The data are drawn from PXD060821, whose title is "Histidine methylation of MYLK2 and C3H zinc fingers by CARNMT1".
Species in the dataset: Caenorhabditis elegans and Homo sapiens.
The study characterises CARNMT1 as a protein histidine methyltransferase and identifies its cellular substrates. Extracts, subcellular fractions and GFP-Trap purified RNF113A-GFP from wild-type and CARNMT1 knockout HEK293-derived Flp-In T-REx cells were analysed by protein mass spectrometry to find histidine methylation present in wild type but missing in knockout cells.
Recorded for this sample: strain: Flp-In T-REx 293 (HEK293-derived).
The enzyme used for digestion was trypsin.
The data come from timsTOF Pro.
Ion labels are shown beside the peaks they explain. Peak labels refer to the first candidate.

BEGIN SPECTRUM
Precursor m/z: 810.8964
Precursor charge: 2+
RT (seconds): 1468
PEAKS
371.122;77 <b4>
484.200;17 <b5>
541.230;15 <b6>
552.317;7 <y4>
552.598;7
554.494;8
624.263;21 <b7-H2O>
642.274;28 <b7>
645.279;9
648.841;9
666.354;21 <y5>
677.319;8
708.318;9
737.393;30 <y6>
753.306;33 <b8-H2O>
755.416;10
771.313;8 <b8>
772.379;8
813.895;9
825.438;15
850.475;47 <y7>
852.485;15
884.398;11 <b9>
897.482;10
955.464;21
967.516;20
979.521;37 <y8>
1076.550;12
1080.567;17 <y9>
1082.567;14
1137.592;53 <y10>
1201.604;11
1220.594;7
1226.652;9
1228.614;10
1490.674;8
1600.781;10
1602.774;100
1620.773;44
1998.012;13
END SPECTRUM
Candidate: [+26.0157]-GGDDLGTEIANTLYR
Match probability: 0.85
Calculated monoisotopic mass: 1619.7791 Da | Matched intensity: 51% | Bond coverage: 8 of 14 | Protein match: Exosome complex component RRP42 (EXOSC7, Q15024) | Position in protein: 97-111 | Protein's organism: Homo sapiens | Neutral mass: 1619.778 Da | Residues the ladder does not order: G1-D4, T12-R15